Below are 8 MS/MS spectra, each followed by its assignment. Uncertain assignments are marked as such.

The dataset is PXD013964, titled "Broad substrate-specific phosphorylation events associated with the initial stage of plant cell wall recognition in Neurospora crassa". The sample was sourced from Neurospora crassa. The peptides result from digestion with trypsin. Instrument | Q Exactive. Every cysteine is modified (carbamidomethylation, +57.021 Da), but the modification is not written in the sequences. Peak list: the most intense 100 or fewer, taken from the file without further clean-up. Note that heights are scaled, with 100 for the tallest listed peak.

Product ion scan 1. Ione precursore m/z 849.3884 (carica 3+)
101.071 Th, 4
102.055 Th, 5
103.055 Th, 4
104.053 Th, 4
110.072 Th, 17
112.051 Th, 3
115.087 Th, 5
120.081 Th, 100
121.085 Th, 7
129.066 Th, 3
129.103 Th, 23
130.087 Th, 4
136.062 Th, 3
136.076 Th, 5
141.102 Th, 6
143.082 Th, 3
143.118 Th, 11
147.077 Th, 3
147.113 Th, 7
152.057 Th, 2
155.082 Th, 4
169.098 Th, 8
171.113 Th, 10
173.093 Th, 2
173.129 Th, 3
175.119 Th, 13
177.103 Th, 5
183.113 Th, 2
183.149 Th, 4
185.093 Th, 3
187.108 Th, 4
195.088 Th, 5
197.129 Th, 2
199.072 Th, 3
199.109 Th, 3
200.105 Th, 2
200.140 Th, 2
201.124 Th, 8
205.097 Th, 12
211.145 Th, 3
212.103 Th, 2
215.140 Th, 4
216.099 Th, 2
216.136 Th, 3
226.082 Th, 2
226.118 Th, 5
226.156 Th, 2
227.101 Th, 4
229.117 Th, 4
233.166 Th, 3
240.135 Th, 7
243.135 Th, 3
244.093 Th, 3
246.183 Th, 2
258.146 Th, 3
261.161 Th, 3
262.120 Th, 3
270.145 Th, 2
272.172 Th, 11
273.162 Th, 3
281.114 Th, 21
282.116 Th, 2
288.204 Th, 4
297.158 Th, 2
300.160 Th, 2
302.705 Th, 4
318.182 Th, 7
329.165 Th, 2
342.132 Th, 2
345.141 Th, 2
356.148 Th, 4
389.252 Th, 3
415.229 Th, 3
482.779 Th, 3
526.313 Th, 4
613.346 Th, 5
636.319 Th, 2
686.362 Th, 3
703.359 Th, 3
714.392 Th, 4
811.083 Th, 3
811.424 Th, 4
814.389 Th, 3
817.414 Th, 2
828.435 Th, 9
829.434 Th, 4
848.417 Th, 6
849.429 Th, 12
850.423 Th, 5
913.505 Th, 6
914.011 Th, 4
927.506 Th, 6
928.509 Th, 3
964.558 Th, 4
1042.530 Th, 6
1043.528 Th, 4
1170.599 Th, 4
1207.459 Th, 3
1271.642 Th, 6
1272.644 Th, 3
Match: FGLESSSLGMS(+79.97)VTQDVNTSHTLR
Confidence in the match: 90%
Other contenders: n/a
Calculated monoisotopic mass: 2545.1520 Da
Neutral mass: 2545.143 Da
Residues whose order the peaks leave open: F1-G2, E4-V12
Interpreted peaks:
Q immonium: 101.071
E immonium: 102.055
M immonium: 104.053
H immonium: 110.072
F immonium: 120.081
F immonium+i: 121.085
internal GL-28: 143.118
internal GL: 171.113
internal SL-28: 173.129
y1: 175.119
a2: 177.103
internal SL-18: 183.113
internal TL-18: 197.129
internal SL: 201.124
b2: 205.097
internal TL: 215.140
internal NT: 216.099
internal SLG-18: 240.135
internal LE: 243.135
internal QD: 244.093
internal SLG: 258.146
y2: 288.204
b3: 318.182
internal TQD: 345.141
y3: 389.252
y4: 526.313
y5: 613.346
y11(2+): 636.319
y6: 714.392
y15-98(2+): 814.389
y7: 828.435
y7+i: 829.434
y8: 927.506
y8+i: 928.509
y9: 1042.530
y9+i: 1043.528
y10: 1170.599
y11: 1271.642
y11+i: 1272.644

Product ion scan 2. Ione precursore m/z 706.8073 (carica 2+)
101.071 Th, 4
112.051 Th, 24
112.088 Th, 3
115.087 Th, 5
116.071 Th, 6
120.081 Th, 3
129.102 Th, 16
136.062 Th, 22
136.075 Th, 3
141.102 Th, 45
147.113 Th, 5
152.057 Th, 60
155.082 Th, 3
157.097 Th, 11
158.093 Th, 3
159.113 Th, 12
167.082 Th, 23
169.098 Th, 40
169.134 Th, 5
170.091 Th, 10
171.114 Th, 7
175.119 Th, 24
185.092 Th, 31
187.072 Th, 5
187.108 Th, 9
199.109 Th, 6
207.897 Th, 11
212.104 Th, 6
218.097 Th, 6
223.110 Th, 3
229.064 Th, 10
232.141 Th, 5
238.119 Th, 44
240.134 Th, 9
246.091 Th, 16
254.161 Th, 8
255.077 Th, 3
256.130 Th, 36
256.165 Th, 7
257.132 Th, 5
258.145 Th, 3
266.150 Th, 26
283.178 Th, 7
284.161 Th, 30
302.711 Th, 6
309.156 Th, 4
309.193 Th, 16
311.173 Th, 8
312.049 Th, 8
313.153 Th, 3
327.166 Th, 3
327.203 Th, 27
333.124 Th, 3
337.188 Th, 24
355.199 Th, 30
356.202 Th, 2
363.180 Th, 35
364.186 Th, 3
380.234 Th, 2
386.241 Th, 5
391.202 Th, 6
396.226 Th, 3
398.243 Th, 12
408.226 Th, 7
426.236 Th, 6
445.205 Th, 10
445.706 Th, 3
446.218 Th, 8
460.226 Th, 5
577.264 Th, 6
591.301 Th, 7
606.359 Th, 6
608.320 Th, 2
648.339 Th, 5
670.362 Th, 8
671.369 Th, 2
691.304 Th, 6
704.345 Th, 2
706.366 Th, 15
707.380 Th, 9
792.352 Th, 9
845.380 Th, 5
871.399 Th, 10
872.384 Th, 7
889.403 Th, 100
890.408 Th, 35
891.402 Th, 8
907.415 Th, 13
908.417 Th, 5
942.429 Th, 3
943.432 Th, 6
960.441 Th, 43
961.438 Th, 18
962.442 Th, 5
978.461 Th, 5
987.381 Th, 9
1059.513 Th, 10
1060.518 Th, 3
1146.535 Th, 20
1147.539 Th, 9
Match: APSVAPTNMT(+79.97)GMR
Confidence in the match: 98%
Other contenders: n/a
Calculated monoisotopic mass: 1411.5989 Da
Neutral mass: 1411.600 Da
Residues whose order the peaks leave open: A1-P2, P6-T10, G11-M12
Interpreted peaks:
R-17 immonium: 112.088
a2: 141.102
internal PS-28: 157.097
y1-17: 158.093
internal SV-28: 159.113
internal PS-18: 167.082
b2: 169.098
internal VA: 171.114
y1: 175.119
internal PS: 185.092
internal SV: 187.108
internal PT: 199.109
internal NM-28: 218.097
b3-18: 238.119
internal SVA-18: 240.134
internal NM: 246.091
b3: 256.130
b3+i: 257.132
internal SVA: 258.145
internal PSV-18: 266.150
internal PSV: 284.161
internal PTN: 313.153
a4: 327.203
b4-18: 337.188
b4: 355.199
b4+i: 356.202
y3: 363.180
y3+i: 364.186
a5: 398.243
b5-18: 408.226
b5: 426.236
y8-98(2+): 445.205
y8-98(2+)+i: 445.706
y4-98: 446.218
y5-98: 577.264
y6-98: 691.304
y7-98: 792.352
y8-98: 889.403
y8-98+i: 890.408
y9-98: 960.441
y9-98+i: 961.438
y9-98+2i: 962.442
y8: 987.381
y10-98: 1059.513
y10-98+i: 1060.518
y11-98: 1146.535
y11-98+i: 1147.539

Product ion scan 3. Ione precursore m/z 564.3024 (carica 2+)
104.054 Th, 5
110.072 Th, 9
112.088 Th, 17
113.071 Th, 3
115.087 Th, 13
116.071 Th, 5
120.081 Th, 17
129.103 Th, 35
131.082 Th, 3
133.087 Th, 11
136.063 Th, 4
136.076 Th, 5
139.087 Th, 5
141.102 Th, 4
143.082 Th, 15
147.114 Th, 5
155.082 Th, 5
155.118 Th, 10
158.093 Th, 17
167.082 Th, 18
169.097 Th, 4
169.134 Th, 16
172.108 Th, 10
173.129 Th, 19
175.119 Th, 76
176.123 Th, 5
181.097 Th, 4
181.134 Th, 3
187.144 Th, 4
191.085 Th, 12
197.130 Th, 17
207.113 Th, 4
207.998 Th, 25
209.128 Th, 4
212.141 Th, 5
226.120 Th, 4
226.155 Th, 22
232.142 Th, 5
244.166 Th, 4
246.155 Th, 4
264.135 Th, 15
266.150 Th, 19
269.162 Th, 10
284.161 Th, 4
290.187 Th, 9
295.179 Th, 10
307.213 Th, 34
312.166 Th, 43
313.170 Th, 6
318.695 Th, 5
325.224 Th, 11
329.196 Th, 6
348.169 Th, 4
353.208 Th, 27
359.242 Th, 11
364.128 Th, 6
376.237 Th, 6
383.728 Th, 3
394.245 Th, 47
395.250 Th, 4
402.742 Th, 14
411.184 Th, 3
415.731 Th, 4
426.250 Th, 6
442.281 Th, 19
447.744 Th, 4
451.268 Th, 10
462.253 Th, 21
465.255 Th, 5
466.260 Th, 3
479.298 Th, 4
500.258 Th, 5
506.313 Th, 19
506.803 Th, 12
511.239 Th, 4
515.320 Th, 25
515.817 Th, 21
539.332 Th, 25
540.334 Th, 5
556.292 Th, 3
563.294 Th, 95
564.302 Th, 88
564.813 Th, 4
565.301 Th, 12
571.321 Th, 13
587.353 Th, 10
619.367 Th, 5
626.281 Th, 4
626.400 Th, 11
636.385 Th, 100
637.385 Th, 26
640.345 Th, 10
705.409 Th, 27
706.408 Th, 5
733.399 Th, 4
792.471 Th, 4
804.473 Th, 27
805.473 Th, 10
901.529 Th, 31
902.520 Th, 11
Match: KPVS(+79.97)PPPLGR
Confidence in the match: 99%
Other contenders: n/a
Calculated monoisotopic mass: 1126.5900 Da
Neutral mass: 1126.590 Da
Residues whose order the peaks leave open: P7-L8
Interpreted peaks:
R-17 immonium: 112.088
y1-17: 158.093
internal PV-28: 169.134
y1: 175.119
y1+i: 176.123
internal PV: 197.130
b2-17: 209.128
b2: 226.155
y2: 232.142
b5-98(2+): 246.155
b3-18: 307.213
y6(2+): 318.695
b3: 325.224
y7-98(2+): 353.208
internal PVS(+79.97): 364.128
b4-98: 394.245
b4-98+i: 395.250
y8-98(2+): 402.742
y4: 442.281
y9-98(2+): 451.268
y9(2+): 500.258
prec-98(2+): 515.320
prec-98(2+)+i: 515.817
y5: 539.332
y5+i: 540.334
prec(2+): 564.302
y6-17: 619.367
y6: 636.385
y6+i: 637.385
y7-98: 705.409
y7-98+i: 706.408
y8-98: 804.473
y8-98+i: 805.473
y9-98: 901.529

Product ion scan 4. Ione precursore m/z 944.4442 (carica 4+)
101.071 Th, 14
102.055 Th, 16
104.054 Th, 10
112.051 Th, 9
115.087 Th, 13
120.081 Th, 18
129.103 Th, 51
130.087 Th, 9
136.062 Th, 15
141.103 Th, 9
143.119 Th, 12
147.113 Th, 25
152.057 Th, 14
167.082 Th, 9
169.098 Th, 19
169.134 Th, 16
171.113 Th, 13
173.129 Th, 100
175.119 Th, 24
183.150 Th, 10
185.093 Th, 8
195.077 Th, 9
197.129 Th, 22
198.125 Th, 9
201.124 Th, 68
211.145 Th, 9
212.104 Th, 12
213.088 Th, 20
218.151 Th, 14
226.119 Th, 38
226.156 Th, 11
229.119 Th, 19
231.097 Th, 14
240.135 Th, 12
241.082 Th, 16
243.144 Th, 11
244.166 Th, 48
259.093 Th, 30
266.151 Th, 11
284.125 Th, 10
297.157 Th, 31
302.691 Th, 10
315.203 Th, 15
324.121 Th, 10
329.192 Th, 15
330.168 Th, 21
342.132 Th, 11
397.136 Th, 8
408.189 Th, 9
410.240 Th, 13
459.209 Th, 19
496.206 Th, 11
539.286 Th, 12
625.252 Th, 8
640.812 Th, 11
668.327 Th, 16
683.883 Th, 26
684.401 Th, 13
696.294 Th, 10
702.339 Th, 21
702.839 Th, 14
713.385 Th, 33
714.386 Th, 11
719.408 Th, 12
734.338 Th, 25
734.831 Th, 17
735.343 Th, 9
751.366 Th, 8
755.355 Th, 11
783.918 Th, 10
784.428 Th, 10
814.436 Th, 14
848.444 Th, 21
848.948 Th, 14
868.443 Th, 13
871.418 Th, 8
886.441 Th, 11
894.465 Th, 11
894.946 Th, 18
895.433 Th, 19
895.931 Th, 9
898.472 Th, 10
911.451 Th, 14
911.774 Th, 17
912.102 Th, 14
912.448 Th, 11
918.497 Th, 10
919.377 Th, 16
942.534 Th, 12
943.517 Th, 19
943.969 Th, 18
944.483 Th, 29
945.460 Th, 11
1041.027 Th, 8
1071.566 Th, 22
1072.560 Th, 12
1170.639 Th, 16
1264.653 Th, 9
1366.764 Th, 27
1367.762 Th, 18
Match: TVEEPQALEET(+79.97)AAVETSDVEEAPVVEKTPATEAPK
Confidence in the match: 45%
Other contenders: TVEEPQALEETAAVETS(+79.97)DVEEAPVVEKTPATEAPK [30%]; TVEEPQALEETAAVET(+79.97)SDVEEAPVVEKTPATEAPK [20%]
Too few site-determining ions to place the modification firmly.
Neutral mass: 3773.748 Da
Interpreted peaks (first sequence):
Q immonium: 101.071
E immonium: 102.055
y1-18: 129.103
y1-17: 130.087
y1: 147.113
a2: 173.129
b2: 201.124
y2-18: 226.156
y2: 244.166
internal PQA: 297.157
y3: 315.203
b3: 330.168
internal PQAL: 410.240
b4: 459.209
internal PQALE: 539.286
internal PQALEE: 668.327
y13(2+): 683.883
y7: 713.385
y7+i: 714.386
y14(2+): 719.408
b7: 755.355
y15(2+): 783.918
y8: 814.436
y16(2+): 848.444
y16(2+)+i: 848.948
b8: 868.443
y9: 942.534
y20-17(2+): 1041.027
y10: 1071.566
y10+i: 1072.560
y11: 1170.639
y13: 1366.764
y13+i: 1367.762

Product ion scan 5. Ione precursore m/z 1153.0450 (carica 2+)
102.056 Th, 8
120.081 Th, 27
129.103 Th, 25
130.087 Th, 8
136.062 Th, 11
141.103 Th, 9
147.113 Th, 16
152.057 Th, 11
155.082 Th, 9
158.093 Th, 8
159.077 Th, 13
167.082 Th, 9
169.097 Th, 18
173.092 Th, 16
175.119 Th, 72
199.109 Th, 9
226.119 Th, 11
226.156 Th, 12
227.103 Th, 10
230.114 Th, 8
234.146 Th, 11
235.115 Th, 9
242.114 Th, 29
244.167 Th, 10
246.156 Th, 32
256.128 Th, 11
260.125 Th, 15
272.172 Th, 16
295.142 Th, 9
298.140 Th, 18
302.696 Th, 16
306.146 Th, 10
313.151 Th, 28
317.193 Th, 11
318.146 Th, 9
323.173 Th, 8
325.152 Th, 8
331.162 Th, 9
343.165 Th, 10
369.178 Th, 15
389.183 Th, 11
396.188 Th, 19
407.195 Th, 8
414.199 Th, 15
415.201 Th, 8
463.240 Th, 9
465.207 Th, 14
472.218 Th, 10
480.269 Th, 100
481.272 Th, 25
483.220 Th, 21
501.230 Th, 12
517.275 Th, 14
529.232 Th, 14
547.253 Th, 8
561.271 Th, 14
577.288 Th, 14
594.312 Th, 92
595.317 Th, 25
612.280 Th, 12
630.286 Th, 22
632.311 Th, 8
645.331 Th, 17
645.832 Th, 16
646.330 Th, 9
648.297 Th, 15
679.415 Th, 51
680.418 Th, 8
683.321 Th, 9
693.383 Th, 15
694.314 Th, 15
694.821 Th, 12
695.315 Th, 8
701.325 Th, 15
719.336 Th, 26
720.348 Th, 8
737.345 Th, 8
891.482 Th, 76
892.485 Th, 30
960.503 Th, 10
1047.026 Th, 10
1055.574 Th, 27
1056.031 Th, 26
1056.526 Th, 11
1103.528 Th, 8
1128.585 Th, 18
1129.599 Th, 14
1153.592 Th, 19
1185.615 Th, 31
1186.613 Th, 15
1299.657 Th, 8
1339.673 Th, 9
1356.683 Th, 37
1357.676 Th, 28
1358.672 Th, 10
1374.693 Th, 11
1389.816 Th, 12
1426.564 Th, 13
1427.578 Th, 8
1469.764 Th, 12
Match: SATAT(+79.97)SFAIGNGPASPTVNPHAR isolated at M+1
Confidence in the match: 90%
Other contenders: n/a
Calculated monoisotopic mass: 2303.0696 Da
Neutral mass: 2304.075 Da (M+1 peak)
Residues whose order the peaks leave open: S1-A2, T5-I9, G10-S15, P16-T17, P20-H21
Interpreted peaks:
F immonium: 120.081
internal PA-28: 141.103
internal GP: 155.082
y1-17: 158.093
b2: 159.077
internal PA: 169.097
internal AT: 173.092
y1: 175.119
internal PT: 199.109
internal GPA: 226.119
b3-18: 242.114
y2: 246.156
internal PAS: 256.128
b3: 260.125
internal SFA: 306.146
b4-18: 313.151
b4: 331.162
b5-98: 414.199
b5-98+i: 415.201
y4-17: 463.240
y4: 480.269
y4+i: 481.272
b6-98: 501.230
y5-17: 577.288
y5: 594.312
y5+i: 595.317
internal PTVNPH: 646.330
b7-98: 648.297
y6: 693.383
b8-98: 719.336
y8: 891.482
y8+i: 892.485
y9-18: 960.503
y11-18: 1128.585
y12-18: 1185.615
y12-18+i: 1186.613
y13-18: 1299.657
y14-18: 1356.683
y14-18+i: 1357.676
y14-18+2i: 1358.672
y14: 1374.693
y15-18: 1469.764

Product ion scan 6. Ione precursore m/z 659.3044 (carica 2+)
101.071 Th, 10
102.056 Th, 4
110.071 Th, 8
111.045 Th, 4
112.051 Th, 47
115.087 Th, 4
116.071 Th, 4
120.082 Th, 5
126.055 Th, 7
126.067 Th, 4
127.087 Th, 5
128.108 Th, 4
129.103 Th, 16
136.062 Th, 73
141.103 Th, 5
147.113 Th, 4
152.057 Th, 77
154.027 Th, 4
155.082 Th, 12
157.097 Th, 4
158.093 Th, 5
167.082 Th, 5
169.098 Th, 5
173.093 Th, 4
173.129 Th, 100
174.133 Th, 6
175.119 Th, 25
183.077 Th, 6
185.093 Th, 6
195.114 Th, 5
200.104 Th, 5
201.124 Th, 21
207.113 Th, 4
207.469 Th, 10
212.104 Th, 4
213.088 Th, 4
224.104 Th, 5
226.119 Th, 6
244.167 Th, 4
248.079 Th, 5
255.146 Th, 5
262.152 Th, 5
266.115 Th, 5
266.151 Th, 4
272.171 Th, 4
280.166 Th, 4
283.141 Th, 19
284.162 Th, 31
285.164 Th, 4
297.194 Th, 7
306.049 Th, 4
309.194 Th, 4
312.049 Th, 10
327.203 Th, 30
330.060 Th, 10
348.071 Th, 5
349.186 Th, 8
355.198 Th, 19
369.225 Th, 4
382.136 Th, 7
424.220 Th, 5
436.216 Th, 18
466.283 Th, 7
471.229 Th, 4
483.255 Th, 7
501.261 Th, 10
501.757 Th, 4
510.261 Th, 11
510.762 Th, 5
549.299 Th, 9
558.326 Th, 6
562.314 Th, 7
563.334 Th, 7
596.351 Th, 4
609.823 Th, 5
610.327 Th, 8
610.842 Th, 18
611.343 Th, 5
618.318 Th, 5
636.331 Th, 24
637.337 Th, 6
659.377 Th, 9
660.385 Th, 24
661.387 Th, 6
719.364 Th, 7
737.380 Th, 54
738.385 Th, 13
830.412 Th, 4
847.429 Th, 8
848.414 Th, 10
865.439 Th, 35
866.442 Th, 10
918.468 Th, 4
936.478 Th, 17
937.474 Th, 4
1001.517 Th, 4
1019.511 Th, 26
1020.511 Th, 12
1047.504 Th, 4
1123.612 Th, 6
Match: SIT(+79.97)AQTSLSSSR
Confidence in the match: 99%
Other contenders: n/a
Calculated monoisotopic mass: 1316.5973 Da
Neutral mass: 1316.594 Da
Residues whose order the peaks leave open: S1-I2
Interpreted peaks:
Q immonium: 101.071
y1-17: 158.093
a2: 173.129
a2+i: 174.133
y1: 175.119
internal AQ: 200.104
b2: 201.124
y2: 262.152
b3-98: 284.162
b3-98+i: 285.164
y3: 349.186
b4-98: 355.198
b3: 382.136
y8-18(2+): 424.220
y4: 436.216
b5-98: 483.255
y10-98(2+): 510.261
y10-98(2+)+i: 510.762
y5: 549.299
y6-18: 618.318
y6: 636.331
y6+i: 637.337
y7-18: 719.364
y7: 737.380
y7+i: 738.385
y8-18: 847.429
y8-17: 848.414
y8: 865.439
y8+i: 866.442
y9-18: 918.468
y9: 936.478
y9+i: 937.474
y10-98: 1019.511
y10-98+i: 1020.511

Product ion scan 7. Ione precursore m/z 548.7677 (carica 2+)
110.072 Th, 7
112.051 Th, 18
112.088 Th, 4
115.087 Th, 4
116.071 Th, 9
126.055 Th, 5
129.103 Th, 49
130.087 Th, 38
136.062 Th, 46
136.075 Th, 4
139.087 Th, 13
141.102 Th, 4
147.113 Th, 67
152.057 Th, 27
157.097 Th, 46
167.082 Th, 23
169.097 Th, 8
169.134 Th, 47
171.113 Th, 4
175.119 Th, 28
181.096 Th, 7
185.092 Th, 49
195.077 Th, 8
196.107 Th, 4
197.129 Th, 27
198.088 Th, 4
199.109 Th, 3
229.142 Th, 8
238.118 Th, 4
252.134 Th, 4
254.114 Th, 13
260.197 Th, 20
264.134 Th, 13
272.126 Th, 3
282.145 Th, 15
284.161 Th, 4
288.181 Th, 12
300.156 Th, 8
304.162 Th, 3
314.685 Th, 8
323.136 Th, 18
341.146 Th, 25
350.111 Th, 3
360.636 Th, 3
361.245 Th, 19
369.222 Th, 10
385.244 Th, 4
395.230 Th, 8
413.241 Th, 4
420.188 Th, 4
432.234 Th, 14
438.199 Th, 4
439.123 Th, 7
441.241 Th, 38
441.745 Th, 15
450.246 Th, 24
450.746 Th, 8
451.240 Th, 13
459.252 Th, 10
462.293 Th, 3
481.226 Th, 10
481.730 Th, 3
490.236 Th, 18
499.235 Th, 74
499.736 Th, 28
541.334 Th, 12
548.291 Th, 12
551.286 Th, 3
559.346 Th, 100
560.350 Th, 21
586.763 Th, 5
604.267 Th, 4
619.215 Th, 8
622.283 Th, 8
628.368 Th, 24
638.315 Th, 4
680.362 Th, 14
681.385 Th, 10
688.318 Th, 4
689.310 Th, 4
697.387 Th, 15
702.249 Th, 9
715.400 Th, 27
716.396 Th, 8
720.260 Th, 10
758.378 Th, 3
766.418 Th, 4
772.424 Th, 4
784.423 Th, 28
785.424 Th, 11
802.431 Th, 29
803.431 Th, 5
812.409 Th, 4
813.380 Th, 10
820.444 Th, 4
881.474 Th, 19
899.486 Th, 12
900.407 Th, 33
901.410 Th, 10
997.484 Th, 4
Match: VPSSS(+79.97)PTTIK
Confidence in the match: 95%
Other contenders: n/a
Calculated monoisotopic mass: 1095.5213 Da
Neutral mass: 1095.521 Da
Residues whose order the peaks leave open: S4-S5
Interpreted peaks:
y1-18: 129.103
y1-17: 130.087
y1: 147.113
internal PS-28: 157.097
internal PS-18: 167.082
a2: 169.134
internal PT-28: 171.113
internal PT-18: 181.096
internal PS: 185.092
b2: 197.129
internal PT: 199.109
internal PSS-18: 254.114
y2: 260.197
internal PSS: 272.126
internal PTT-18: 282.145
b3: 284.161
internal PTT: 300.156
y6-98(2+): 314.685
y3: 361.245
internal PTTI: 413.241
internal PSSS(+79.97): 439.123
y9-98(2+): 450.246
y9-98(2+)+i: 450.746
y4: 462.293
y9(2+): 499.235
y9(2+)+i: 499.736
y5-18: 541.334
y5: 559.346
y5+i: 560.350
y6-98: 628.368
b7-98: 638.315
y7-98: 715.400
y8-98: 802.431
y8-98+i: 803.431
y7: 813.380
y9-98: 899.486
y8: 900.407
y8+i: 901.410

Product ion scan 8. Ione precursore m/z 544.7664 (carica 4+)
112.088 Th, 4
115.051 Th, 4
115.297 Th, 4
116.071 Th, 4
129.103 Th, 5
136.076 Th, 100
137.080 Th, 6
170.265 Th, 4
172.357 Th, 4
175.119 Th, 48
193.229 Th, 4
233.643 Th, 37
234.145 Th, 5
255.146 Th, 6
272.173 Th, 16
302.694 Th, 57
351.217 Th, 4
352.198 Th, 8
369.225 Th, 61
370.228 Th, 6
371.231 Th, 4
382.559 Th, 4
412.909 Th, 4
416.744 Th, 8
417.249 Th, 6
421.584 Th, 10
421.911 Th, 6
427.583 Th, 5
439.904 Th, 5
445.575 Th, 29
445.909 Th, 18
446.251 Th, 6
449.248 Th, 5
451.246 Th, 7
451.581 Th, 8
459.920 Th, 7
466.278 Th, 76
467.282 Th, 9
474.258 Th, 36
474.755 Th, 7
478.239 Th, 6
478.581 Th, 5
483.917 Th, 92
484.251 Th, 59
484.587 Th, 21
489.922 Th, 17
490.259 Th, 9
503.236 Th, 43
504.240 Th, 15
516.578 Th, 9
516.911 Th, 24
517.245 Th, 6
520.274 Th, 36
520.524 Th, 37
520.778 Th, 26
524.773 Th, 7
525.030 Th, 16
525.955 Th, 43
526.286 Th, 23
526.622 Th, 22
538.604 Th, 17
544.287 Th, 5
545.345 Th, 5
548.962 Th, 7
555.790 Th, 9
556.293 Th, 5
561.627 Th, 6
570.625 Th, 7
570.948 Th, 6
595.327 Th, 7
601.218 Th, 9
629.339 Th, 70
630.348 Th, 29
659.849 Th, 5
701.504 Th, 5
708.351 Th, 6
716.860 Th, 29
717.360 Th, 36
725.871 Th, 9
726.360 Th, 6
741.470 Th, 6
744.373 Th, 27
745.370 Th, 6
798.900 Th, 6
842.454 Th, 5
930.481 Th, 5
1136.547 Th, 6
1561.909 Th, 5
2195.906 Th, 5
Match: GGYRS(+79.97)PPRRPIDDYPPPR
Confidence in the match: 90%
Other contenders: n/a
Calculated monoisotopic mass: 2175.0375 Da
Neutral mass: 2175.036 Da
Residues whose order the peaks leave open: Y3-S5, P6-D12
Interpreted peaks:
R-17 immonium: 112.088
b2: 115.051
Y immonium: 136.076
Y immonium+i: 137.080
y1: 175.119
y4(2+): 233.643
y4(2+)+i: 234.145
y2-17: 255.146
y2: 272.173
y3-18: 351.217
y3-17: 352.198
y3: 369.225
y3+i: 370.228
y4-17: 449.248
y4: 466.278
y4+i: 467.282
b12(3+): 478.239
b5-98: 503.236
b5-98+i: 504.240
b13(3+): 516.578
prec-98(4+): 520.274
prec-98(4+)+i: 520.524
prec-98(4+)+2i: 520.778
y13(3+): 525.955
y13(3+)+i: 526.286
y13(3+)+2i: 526.622
b5: 601.218
y5: 629.339
y5+i: 630.348
b12(2+): 716.860
b12(2+)+i: 717.360
y6-18: 726.360
y6: 744.373
y6+i: 745.370